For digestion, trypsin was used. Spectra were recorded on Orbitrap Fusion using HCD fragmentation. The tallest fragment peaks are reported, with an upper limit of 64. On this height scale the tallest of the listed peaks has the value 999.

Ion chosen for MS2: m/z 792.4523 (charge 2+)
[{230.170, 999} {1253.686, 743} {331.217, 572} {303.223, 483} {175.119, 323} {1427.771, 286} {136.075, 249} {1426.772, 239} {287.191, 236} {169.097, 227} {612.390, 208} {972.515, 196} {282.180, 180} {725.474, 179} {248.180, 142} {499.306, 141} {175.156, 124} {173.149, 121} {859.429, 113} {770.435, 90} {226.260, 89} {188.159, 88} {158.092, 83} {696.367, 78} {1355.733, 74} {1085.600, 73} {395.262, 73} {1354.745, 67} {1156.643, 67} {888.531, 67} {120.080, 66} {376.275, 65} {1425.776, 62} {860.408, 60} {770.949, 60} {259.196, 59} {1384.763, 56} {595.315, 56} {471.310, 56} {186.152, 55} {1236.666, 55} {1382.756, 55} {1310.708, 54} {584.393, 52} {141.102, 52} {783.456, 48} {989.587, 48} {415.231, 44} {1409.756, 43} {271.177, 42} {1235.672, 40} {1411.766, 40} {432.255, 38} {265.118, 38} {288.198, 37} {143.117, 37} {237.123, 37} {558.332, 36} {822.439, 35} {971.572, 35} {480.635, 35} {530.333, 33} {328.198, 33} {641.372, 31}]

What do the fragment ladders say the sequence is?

Precursor m/z 792.4523, charge 2+, neutral mass 1582.890 Da.

The y-ion series, read from the C-terminus, with a start of 19.018 (water plus a proton):
y1 175.119: +156.101 = R
y ion 432.255: +257.136 = maybe A + W, or R + T; order not shown
y ion 595.315: +163.060 = Y
y ion 696.367: +101.052 = T
y ion 859.429: +163.062 = Y
y ion 972.515: +113.086 = L/I
y ion 1085.600: +113.085 = L/I
y ion 1156.643: +71.043 = A
y ion 1253.686: +97.043 = P
Remainder from the last y ion to MH+: 330.21 = T with the terminal +229.16

b fragments, read from the N-terminus, starting with one proton (1.007):
b1 331.217: +330.210 = T with the terminal +229.16
b3 499.306: +168.089 = maybe A + P; order not shown
b4 612.390: +113.084 = L/I
b5 725.474: +113.084 = L/I
b6 888.531: +163.057 = Y
b7 989.587: +101.056 = T

These steps get as far as (+229.16)-TPALLYTY<gap 257.136>R, leaving the gaps open. Each L may be isoleucine.

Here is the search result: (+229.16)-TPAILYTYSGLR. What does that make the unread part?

257.136 = SGL (calculated 257.138)
The whole peptide comes to 1582.892 Da, against 1582.890 measured.

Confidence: confident, 99%
Peaks accounted for:
| m/z | ion |
|---|---|
| 175.119 | y1 |
| 432.255 | y4 |
| 595.315 | y5 |
| 696.367 | y6 |
| 859.429 | y7 |
| 972.515 | y8 |
| 1085.600 | y9 |
| 1156.643 | y10 |
| 1253.686 | y11 |
| 331.217 | b1 |
| 499.306 | b3 |
| 612.390 | b4 |
| 725.474 | b5 |
| 888.531 | b6 |
| 989.587 | b7 |
| 158.092 | y1-NH3 |
| 271.177 | y2-NH3 |
| 328.198 | y3-NH3 |
| 415.231 | y4-NH3 |
| 1235.672 | y11-H2O |
| 1236.666 | y11-NH3 |
| 971.572 | b7-H2O |
| 303.223 | a1 |
| 471.310 | a3 |
| 584.393 | a4 |
| 141.102 | PA-CO internal |
| 169.097 | PA internal |
| 237.123 | YT-CO internal |
| 265.118 | YT internal |
| 282.180 | PAI internal |
| 395.262 | PAIL internal |
| 136.075 | imm(Y) |
| 230.170 | tag ion |